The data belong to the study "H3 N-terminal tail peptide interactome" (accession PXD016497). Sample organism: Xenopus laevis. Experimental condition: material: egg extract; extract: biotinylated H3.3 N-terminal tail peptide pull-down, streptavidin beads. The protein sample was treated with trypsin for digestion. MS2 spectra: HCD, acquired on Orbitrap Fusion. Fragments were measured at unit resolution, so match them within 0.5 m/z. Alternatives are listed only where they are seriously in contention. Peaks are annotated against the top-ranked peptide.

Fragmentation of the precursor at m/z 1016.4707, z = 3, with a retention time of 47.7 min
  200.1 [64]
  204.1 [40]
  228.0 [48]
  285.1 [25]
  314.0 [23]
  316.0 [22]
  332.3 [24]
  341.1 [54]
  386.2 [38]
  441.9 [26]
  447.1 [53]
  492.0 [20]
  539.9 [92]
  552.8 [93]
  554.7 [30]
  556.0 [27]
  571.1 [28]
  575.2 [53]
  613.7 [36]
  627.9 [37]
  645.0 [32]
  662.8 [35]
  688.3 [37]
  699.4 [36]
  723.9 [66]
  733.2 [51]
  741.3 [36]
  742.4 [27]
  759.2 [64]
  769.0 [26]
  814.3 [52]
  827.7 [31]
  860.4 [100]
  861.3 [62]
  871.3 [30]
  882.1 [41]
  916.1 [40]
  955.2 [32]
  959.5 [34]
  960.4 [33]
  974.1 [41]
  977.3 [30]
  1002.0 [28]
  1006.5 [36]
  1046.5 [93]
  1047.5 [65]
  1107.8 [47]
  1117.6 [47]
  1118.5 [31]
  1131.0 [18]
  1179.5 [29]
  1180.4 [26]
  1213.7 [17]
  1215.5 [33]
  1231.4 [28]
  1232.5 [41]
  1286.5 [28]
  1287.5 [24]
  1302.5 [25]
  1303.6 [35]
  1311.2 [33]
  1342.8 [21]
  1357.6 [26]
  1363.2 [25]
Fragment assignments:
* 204.1 = y2+
* 332.3 = y3+
* 447.1 = y4+
* 575.2 = y5+
* 688.3 = y6+
* 759.2 = y7+
* 860.4 = y8+
* 959.5 = y9+
* 1046.5 = y10+
* 1117.6 = y11+
* 1302.5 = y13+
* 723.9 = y15++
* 228.0 = b2+
* 285.1 = b3+
* 386.2 = b4+
* 1215.5 = b12+
* 1286.5 = b13+
* 1357.6 = b14+
* 314.0 = y3-H2O+
* 200.1 = a2+
* 861.3 = y8+ isotope
* 1047.5 = y10+ isotope
* 1118.5 = y11+ isotope
* 1287.5 = b13+ isotope
Shortlist: {"NLGTPSEQESTAAAEDGSANASVTAIQDQGK": "confident"}
Mods: none; Elemental formula: C122H199N37O54; Intensity explained: 44%; Bond coverage: 18 of 30; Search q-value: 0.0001; Precursor neutral mass: 3046.390 Da